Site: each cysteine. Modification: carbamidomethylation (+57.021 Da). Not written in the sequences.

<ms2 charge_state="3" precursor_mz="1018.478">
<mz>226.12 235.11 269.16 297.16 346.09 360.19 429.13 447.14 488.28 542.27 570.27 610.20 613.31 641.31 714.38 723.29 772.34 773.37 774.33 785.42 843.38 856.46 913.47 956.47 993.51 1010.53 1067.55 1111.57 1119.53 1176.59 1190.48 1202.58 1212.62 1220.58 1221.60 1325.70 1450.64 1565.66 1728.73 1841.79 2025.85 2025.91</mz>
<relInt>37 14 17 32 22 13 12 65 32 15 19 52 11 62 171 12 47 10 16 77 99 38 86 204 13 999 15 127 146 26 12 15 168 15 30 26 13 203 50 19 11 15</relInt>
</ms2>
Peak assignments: 488.28 is y4; 714.38 is y6 +PE; 785.42 is y7 +A; 856.46 is y8 +A; 913.47 is y9 +G; 1010.53 is y10 +P; 1111.57 is y11 +T; 1212.62 is y12 +T; 1325.70 is y13 +L; 570.27 is b5; 641.31 is b6 +A; 772.34 is b7 +M; 843.38 is b8 +A; 956.47 is b9 +L; 1119.53 is b10 +Y; 1220.58 is b11 +T; 1450.64 is b13 +DD; 1565.66 is b14 +D; 1728.73 is b15 +Y; 1841.79 is b16 +L; 1202.58 is b11-H2O; 774.33 is b14-H2O²⁺; 2025.91 is b18-H2O; 235.11 is a2; 542.27 is a5; 613.31 is a6; 226.12 is int. PGA; 297.16 is int. PGAA; 346.09 is int. DDD; 447.14 is int. TDDD
Hits: {"DFIGHAMALYTDDDYLTTPGAAPEAIER": "very strong, 99%"}
Share of listed intensity explained: 93%; Bond coverage: 18 of 27; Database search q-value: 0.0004; Source protein: Rab GDP dissociation inhibitor (BJF96_g142, A0A2J8CHB7); Protein positions: 192-219; Precursor neutral mass: 3052.412 Da

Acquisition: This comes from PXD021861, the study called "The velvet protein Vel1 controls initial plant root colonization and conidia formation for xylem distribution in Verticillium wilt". Species of origin: Verticillium dahliae JR2. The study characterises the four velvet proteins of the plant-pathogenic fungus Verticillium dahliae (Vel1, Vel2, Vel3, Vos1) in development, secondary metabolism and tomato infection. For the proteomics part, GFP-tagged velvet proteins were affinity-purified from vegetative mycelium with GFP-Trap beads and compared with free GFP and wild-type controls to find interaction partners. The sample: strain: JR2; material: mycelium; medium: potato dextrose medium; time: 72 h growth; extract: GFP-Trap affinity pull-down. For digestion, trypsin was used. Note that the instrument was Q Exactive HF. Fragment m/z values are singly charged equivalents where a charge could be assigned, and as recorded otherwise.